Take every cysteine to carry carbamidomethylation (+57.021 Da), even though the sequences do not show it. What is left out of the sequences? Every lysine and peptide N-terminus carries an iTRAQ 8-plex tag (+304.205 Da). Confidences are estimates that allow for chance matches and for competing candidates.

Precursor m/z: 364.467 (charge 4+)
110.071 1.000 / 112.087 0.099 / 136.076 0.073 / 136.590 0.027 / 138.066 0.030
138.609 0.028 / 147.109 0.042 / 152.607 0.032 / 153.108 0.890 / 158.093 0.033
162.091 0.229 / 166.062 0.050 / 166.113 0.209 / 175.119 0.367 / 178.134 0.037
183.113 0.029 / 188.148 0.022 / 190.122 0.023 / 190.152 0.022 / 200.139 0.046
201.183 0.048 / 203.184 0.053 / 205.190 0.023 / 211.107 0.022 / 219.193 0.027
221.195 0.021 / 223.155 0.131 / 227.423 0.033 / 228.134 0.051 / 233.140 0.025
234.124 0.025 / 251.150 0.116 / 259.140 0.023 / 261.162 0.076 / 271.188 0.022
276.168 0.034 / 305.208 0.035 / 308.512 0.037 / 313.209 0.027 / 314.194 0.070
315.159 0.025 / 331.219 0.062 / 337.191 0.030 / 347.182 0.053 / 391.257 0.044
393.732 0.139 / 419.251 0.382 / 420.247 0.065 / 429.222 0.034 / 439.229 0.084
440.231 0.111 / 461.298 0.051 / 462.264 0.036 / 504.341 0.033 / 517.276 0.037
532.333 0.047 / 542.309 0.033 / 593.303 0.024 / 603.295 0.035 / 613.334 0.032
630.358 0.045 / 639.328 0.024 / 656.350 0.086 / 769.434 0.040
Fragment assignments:
110.071 immonium H
112.087 immonium R-NH3
158.093 y1-NH3
166.113 y2(2+)
175.119 y1
200.139 LN-CO internal
223.155 IH-CO internal
228.134 LN internal
251.150 IH internal
308.512 y7(3+)
313.209 y2-H2O
314.194 y2-NH3
331.219 y2
337.191 y5(2+)
391.257 a1
393.732 y6(2+)
419.251 b1
429.222 y3-NH3
462.264 y7(2+)
504.341 a2
532.333 b2
542.309 y4-NH3
656.350 y5-NH3
769.434 y6-NH3
Ranking: {"NIHLNLDRR": "99%"}
Modifications: only the fixed ones
Chemical formula: C55[13C]7H107N22[15N]O17
Calculated monoisotopic mass: 1453.8420 Da
Matched intensity: 55%
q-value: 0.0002
Order not shown by the fragments: N5-D7

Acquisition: Source species: Capra hircus. The sample: strain: Anhui white goat; material: ovary; itraq mix: prepubertal and pubertal ovaries. enzyme=trypsin. Data acquired on Q Exactive HF.